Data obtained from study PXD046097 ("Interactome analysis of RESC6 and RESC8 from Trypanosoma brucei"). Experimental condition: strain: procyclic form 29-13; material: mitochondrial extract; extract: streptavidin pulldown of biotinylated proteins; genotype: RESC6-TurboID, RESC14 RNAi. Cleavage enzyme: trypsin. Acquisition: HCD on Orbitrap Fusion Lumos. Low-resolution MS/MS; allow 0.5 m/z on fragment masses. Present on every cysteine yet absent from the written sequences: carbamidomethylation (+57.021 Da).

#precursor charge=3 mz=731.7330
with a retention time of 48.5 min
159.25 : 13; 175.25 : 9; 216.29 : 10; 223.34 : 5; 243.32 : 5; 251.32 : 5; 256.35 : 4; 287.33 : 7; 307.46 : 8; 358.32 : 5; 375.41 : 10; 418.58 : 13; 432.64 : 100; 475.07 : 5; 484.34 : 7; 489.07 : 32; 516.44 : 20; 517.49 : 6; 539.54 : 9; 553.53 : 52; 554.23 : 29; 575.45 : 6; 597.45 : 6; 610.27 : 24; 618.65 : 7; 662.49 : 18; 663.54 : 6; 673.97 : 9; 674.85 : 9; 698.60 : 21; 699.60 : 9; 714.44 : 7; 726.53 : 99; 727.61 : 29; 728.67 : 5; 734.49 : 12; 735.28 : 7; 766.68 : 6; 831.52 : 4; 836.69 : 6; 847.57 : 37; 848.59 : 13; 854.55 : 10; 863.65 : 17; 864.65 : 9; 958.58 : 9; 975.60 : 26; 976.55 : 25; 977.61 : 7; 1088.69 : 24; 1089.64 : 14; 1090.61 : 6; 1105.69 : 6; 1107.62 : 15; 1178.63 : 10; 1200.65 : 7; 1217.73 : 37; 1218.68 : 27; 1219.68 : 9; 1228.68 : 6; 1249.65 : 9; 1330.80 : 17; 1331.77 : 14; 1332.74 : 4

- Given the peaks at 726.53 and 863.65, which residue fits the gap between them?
  The spacing comes out at 137.12. That corresponds to histidine (H), residue mass 137.06.

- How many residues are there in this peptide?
  It has 19 residues.

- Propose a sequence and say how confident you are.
  RVPYPIHIELQNASAESIR (very strong, 99%)

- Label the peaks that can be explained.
  - y1 +R, 175.25
- y3 +SI, 375.41
- y5 +AE, 575.45
- y6 +S, 662.49
- y8 +NA, 847.57
- y9 +Q, 975.60
- y10 +L, 1088.69
- y11 +E, 1217.73
- y12 +I, 1330.80
- y13^2 +H, 734.49
- b2 +RV, 256.35
- b4 +PY, 516.44
- b5^2 +P, 307.46
- b6 +I, 726.53
- b7 +H, 863.65
- b7^2, 432.64
- b8^2 +I, 489.07
- b9 +E, 1105.69
- b9^2, 553.53
- b10^2 +L, 610.27
- b13^2 +QNA, 766.68
- y3-NH3, 358.32
- b15-H2O^2, 836.69
- b11^2 or b18^3, 673.97
- y9-NH3 or b8-H2O, 958.58
- b4 isotope, 517.49
- y6 isotope, 663.54
- b6 isotope, 727.61
- y8 isotope, 848.59
- b7 isotope, 864.65
- y10 isotope, 1089.64
- y11 isotope, 1218.68
- y12 isotope, 1331.77